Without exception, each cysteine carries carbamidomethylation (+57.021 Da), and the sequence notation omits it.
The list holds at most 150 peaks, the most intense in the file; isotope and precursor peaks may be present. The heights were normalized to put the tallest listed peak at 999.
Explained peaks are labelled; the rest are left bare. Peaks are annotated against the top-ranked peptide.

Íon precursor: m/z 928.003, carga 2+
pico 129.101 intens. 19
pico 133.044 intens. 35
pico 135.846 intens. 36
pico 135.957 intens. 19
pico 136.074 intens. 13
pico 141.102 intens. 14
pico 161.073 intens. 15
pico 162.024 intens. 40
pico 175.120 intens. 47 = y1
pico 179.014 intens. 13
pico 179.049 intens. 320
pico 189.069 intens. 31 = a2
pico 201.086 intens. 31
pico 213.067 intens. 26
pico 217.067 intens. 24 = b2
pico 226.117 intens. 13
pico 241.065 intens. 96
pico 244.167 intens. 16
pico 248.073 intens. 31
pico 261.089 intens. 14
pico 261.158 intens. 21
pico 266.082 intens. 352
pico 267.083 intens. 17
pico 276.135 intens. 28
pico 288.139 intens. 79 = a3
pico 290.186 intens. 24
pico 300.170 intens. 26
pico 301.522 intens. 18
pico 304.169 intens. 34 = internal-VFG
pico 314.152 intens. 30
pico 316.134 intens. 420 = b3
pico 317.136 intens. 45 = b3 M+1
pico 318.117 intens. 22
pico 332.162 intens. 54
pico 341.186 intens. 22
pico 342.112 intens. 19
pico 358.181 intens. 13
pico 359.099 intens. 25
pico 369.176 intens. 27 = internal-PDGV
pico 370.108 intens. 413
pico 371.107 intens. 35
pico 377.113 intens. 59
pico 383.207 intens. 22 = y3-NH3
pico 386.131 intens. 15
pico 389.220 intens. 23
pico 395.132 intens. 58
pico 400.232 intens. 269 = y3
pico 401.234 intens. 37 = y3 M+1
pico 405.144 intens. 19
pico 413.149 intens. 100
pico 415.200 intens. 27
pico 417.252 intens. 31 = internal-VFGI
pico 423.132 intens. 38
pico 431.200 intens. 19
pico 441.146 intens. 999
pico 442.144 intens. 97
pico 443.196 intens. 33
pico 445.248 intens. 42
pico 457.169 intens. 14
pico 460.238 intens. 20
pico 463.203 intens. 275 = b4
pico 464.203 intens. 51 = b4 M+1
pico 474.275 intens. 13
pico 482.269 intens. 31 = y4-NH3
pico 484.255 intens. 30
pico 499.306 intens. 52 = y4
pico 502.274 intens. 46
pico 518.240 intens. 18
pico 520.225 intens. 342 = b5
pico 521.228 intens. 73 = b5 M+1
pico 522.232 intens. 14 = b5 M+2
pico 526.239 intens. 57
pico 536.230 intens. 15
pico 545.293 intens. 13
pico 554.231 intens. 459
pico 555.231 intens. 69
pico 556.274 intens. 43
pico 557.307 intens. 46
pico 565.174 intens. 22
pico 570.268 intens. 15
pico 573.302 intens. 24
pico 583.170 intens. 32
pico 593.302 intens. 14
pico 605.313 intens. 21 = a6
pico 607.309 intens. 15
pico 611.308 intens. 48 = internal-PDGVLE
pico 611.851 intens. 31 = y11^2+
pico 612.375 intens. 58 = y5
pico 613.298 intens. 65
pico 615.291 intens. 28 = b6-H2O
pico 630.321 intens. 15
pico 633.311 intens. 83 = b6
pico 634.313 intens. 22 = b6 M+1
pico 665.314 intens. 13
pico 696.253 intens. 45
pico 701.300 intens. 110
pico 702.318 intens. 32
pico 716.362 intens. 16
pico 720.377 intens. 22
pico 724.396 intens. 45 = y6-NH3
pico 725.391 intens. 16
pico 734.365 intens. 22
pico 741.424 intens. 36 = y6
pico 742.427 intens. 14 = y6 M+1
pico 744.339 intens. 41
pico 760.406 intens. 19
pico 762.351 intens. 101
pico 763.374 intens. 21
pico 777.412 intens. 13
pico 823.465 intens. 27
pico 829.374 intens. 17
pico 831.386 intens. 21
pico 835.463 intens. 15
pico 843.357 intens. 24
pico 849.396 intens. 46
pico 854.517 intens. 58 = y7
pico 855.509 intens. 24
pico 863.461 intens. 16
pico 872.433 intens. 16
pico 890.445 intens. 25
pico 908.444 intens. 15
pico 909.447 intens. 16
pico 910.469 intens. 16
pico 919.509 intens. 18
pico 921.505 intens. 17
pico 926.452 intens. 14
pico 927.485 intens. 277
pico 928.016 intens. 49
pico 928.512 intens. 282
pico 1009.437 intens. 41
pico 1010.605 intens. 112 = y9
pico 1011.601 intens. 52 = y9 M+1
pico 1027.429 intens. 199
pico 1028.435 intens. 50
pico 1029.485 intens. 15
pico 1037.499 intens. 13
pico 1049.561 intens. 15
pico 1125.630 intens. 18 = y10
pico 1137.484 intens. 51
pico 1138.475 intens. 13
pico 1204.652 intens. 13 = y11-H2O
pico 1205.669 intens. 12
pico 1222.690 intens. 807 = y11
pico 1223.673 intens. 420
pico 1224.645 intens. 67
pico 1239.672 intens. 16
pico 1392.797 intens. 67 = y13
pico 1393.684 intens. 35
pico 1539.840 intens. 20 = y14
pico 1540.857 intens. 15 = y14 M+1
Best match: [Formyl]-GMVFGIPDGVLELVPQR
P(correct): 90%
Chemical formula: C84H135N21O24S
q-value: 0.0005
Protein's organism: Homo sapiens
Order taken from the database: G1-M2, G9-V10, P15-Q16

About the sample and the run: The sample originates from Homo sapiens. Sample conditions: material: kidney biopsy, formalin-fixed paraffin-embedded; clinical group: focal segmental glomerulosclerosis (children). Peptides were produced with trypsin as the protease. These are HCD spectra acquired on Q Exactive HF.